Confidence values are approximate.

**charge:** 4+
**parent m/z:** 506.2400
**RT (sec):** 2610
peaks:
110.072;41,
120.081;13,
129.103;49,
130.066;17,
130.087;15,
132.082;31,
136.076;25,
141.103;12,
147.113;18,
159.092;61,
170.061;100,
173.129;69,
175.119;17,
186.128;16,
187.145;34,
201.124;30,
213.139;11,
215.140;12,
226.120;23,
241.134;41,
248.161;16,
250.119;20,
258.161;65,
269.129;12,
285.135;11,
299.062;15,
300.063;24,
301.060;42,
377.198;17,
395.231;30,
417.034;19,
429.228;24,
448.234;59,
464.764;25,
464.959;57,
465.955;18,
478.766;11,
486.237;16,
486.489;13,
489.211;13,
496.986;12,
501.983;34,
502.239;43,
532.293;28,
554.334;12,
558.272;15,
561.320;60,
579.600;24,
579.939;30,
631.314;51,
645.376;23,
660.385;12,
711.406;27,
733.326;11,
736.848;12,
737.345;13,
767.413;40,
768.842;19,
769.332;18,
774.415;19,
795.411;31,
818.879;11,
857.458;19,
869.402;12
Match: WVTVAHEDYM(+15.99)ELHFTK
Conf.: 0.90
Lower-ranked matches: -
Modifications: oxidation on M10
Elemental formula: C93H132N22O27S
Precursor mass error: -2.2 ppm
Share of listed intensity explained: 34%
Protein: THO complex subunit 5 (THOC5, Q13769)
Residues: 522-537
Observed mass: 2020.931 Da
Order not fixed by the main ion series: W1-V2, T3-V4, H6-M10
Peak annotations: a2 at 258.16, Imm-W at 159.09, y1-H2O at 129.10, Imm-H at 110.07, parent-NH3(4+) at 501.98, y3 at 395.23, y14(3+) M+1 at 579.94, y4 at 532.29, Imm-Y at 136.08, y14(3+) at 579.60, y5 at 645.38, y7-CH4SO at 857.46, y6 at 774.42, y12(2+) at 768.84, y1 at 147.11, y2 at 248.16, y1-NH3 at 130.09, y11(3+) at 489.21, y12-CH4SO(2+) M+1 at 737.35, Imm-F at 120.08, y12-CH4SO(2+) at 736.85, y11(2+) at 733.33

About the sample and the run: The sample was taken from Homo sapiens. Protein cleavage by trypsin. Fragmentation was done with HCD.